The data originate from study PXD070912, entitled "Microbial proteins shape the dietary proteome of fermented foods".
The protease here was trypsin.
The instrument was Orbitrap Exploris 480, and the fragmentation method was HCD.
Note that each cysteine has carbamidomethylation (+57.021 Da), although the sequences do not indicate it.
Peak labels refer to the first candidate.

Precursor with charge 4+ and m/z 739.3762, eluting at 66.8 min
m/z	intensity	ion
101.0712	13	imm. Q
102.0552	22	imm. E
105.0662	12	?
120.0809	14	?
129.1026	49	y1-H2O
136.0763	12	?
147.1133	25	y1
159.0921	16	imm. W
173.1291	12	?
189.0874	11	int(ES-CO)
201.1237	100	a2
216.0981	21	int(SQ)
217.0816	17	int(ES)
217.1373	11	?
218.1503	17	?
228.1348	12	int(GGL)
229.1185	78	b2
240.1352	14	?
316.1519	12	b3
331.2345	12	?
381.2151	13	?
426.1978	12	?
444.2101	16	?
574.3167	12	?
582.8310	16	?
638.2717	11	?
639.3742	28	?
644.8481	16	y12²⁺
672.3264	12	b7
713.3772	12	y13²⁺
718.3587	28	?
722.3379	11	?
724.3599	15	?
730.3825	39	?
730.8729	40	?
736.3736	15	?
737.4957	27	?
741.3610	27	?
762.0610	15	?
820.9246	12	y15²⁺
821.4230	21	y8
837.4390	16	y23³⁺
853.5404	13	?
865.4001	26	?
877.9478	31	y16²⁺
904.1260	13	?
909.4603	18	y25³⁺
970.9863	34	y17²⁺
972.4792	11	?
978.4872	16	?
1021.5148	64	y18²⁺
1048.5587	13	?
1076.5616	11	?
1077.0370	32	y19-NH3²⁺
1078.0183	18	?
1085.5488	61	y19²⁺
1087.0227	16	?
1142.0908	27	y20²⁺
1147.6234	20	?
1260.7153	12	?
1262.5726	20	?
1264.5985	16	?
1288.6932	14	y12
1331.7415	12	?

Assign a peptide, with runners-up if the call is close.
VESEGGLIQTWNSQHPELKCAGVTVSK - 99%